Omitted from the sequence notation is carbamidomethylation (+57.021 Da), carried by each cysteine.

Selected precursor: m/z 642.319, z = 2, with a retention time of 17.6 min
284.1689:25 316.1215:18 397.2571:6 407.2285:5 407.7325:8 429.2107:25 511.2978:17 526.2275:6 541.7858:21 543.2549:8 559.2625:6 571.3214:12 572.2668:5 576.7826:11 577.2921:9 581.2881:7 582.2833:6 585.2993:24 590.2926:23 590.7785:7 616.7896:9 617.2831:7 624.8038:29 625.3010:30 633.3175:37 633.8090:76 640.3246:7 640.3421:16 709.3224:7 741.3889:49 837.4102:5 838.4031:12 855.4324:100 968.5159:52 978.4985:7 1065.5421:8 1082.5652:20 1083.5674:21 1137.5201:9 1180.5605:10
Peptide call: NSNLNTENIHK
Match probability: 99%
Next best: none
Modifications: none; Elemental formula: C52H86N18O20; Calculated mass: 1282.6266 Da; Intensity explained: 74%; Cleavages seen: 10 of 10; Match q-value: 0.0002
Annotated peaks: 284.1689 (y2); 316.1215 (b3); 397.2571 (y3); 429.2107 (b4); 511.2978 (y4); 526.2275 (b5-NH3); 541.7858 (y9^2); 543.2549 (b5); 576.7826 (y10-NH3^2); 585.2993 (y10^2); 633.3175 (precursor-H2O^2); 633.8090 (precursor-NH3^2); 640.3421 (y5); 741.3889 (y6); 837.4102 (y7-H2O); 838.4031 (y7-NH3); 855.4324 (y7); 968.5159 (y8); 1065.5421 (y9-NH3); 1082.5652 (y9); 1083.5674 (y9 iso1); 1137.5201 (b10)

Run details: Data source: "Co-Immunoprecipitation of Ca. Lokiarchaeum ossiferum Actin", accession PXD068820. The material is from Candidatus Lokiarchaeum ossiferum. Sample details: material: formaldehyde-crosslinked cell lysate; treatment: IgG beads (control); extract: immunoprecipitation, on-bead digest. Proteins were proteolysed with trypsin. Mass spectrometer: timsTOF HT.